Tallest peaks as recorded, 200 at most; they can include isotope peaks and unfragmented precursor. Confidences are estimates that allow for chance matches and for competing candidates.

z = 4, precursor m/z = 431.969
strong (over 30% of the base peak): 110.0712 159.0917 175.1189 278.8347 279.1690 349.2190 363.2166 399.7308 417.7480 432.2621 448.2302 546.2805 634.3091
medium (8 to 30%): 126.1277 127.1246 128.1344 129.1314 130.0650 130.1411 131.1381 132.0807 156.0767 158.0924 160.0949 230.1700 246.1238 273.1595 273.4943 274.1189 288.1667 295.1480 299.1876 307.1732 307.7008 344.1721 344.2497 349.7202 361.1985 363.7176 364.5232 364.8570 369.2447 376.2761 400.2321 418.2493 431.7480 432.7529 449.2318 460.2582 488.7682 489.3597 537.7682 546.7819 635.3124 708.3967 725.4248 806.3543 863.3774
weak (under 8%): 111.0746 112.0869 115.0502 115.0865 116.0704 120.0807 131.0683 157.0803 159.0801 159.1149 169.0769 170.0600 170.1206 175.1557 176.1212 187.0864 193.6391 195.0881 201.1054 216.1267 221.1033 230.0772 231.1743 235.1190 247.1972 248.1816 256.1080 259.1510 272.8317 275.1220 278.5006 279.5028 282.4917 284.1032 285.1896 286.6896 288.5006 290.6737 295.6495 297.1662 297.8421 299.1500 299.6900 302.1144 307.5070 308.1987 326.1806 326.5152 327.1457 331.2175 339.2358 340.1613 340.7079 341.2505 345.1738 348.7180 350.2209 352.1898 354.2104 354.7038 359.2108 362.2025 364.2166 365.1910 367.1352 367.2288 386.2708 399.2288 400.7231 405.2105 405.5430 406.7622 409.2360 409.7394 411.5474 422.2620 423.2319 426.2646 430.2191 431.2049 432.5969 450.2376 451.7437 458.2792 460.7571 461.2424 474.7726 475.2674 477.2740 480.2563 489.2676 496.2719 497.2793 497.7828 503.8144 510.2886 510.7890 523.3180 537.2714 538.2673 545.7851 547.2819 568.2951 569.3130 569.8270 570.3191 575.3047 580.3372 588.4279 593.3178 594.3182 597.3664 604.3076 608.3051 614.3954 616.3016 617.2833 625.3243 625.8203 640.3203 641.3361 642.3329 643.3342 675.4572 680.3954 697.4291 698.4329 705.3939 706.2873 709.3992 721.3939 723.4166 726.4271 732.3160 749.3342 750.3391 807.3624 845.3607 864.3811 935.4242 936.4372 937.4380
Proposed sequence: (tmt)-RPGGQHGGDWSWR
Confidence in the match: 99%
Elemental formula: C73[13C]4H110N25[15N]O20
Bond coverage: 10 of 12
Peak identities: [(159.0917, "imm. W"), (363.2166, "b5++"), (448.2302, "y3"), (110.0712, "imm. H"), (175.1189, "y1"), (634.3091, "y4"), (546.2805, "b9++"), (361.1985, "y2"), (363.7176, "b5++ isotope"), (546.7819, "b9++ isotope"), (230.1700, "cleaved tag"), (131.1381, "reporter ion"), (288.1667, "b6+++"), (449.2318, "y3 isotope"), (274.1189, "WS internal"), (126.1277, "reporter ion"), (127.1246, "reporter ion"), (130.1411, "reporter ion"), (299.1876, "b4++"), (246.1238, "WS-CO internal"), (128.1344, "reporter ion"), (635.3124, "y4 isotope"), (344.1721, "y2-NH3"), (364.5232, "b9+++"), (863.3774, "y7"), (129.1314, "reporter ion"), (158.0924, "y1-NH3"), (307.1732, "b7+++"), (537.7682, "b9-NH3++"), (708.3967, "b5-NH3"), (364.8570, "b9+++ isotope"), (460.2582, "b7++"), (488.7682, "b8++"), (806.3543, "y6"), (725.4248, "b5"), (160.0949, "imm. W isotope"), (864.3811, "y7 isotope"), (749.3342, "y5"), (193.6391, "b1++"), (697.4291, "a5"), (538.2673, "b9-NH3++ isotope"), (489.2676, "b8++ isotope"), (580.3372, "b4-NH3"), (386.2708, "b1"), (362.2025, "y2 isotope"), (597.3664, "b4"), (307.5070, "b7+++ isotope"), (709.3992, "b5-NH3 isotope"), (423.2319, "b6-NH3++"), (367.1352, "HGGD internal"), (288.5006, "b6+++ isotope"), (480.2563, "b8-NH3++"), (547.2819, "b9++ 2nd isotope"), (750.3391, "y5 isotope"), (807.3624, "y6 isotope"), (112.0869, "imm. R-NH3"), (326.1806, "b8+++"), (726.4271, "b5 isotope"), (354.7038, "b5-NH3++"), (364.2166, "b5++ 2nd isotope"), (195.0881, "HG internal"), (111.0746, "imm. H isotope"), (616.3016, "y4-H2O"), (460.7571, "b7++ isotope"), (617.2833, "y4-NH3"), (176.1212, "y1 isotope"), (256.1080, "WS-H2O internal"), (115.0502, "GG internal"), (290.6737, "b4-NH3++"), (275.1220, "WS internal isotope"), (299.6900, "b4++ isotope"), (231.1743, "cleaved tag isotope"), (326.5152, "b8+++ isotope"), (230.0772, "GGD internal"), (430.2191, "y3-H2O"), (451.7437, "b7-NH3++"), (450.2376, "y3 2nd isotope"), (523.3180, "b3-NH3"), (302.1144, "DW internal"), (537.2714, "b9-H2O++"), (340.1613, "PGGQ internal"), (732.3160, "y5-NH3"), (698.4329, "a5 isotope"), (345.1738, "y2-NH3 isotope"), (365.1910, "b9+++ 2nd isotope"), (354.2104, "b5-H2O++"), (845.3607, "y7-H2O")]

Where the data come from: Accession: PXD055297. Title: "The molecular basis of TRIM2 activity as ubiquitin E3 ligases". Species in the dataset: Homo sapiens and Mus musculus. The enzyme used for digestion was trypsin. Peptide fragmentation: HCD.